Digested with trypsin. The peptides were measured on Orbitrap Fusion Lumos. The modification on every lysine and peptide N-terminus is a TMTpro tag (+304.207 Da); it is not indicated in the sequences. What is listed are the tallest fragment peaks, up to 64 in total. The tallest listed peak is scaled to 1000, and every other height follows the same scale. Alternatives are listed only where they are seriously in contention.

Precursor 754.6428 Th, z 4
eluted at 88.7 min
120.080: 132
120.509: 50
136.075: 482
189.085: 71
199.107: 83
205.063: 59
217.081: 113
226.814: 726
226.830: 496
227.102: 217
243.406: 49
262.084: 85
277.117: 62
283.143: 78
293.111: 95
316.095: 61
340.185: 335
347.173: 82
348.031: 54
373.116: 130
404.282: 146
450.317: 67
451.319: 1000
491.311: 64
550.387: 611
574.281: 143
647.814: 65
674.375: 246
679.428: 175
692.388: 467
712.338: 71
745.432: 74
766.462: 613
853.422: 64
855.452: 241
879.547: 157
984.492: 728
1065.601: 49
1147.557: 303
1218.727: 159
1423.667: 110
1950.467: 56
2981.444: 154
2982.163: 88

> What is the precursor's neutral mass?
3014.542 Da, obtained as 4 × (m/z − 1.00728).

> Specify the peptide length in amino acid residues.
22 residues in total.

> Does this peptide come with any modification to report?
Yes, the peptide carries oxidation on M12.

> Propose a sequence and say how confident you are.
VSGGSYEYFEGM(+15.99)GLPELISEVK
Est. probability: 0.99

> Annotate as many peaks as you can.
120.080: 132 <immonium F>
120.509: 50 <unassigned>
136.075: 482 <immonium Y>
189.085: 71 <int. SE-CO>
199.107: 83 <int. PE-CO>
205.063: 59 <int. GM(+15.99)>
217.081: 113 <int. SE>
226.814: 726 <unassigned>
226.830: 496 <unassigned>
227.102: 217 <int. PE>
243.406: 49 <unassigned>
262.084: 85 <int. GM(+15.99)G>
277.117: 62 <int. FE>
283.143: 78 <unassigned>
293.111: 95 <int. YE>
316.095: 61 <unassigned>
340.185: 335 <int. LPE>
347.173: 82 <unassigned>
348.031: 54 <unassigned>
373.116: 130 <unassigned>
404.282: 146 <b1>
450.317: 67 <unassigned>
451.319: 1000 <y1>
491.311: 64 <b2>
550.387: 611 <y2>
574.281: 143 <unassigned>
647.814: 65 <unassigned>
674.375: 246 <b5-H2O>
679.428: 175 <y3>
692.388: 467 <b5>
712.338: 71 <unassigned>
745.432: 74 <unassigned>
766.462: 613 <y4>
853.422: 64 <unassigned>
855.452: 241 <b6>
879.547: 157 <y5>
984.492: 728 <b7>
1065.601: 49 <unassigned>
1147.557: 303 <b8>
1218.727: 159 <y8>
1423.667: 110 <b10>
1950.467: 56 <unassigned>
2981.444: 154 <unassigned>
2982.163: 88 <unassigned>

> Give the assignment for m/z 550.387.
It is y2 at m/z 550.387: the last 2 residues (VK), charge 1+.

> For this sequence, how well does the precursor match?
The calculated value is m/z 754.6434, and the resulting error is -0.8 ppm.

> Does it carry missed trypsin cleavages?
None present.

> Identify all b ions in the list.
b1, b2, b5, b6, b7, b8 and b10.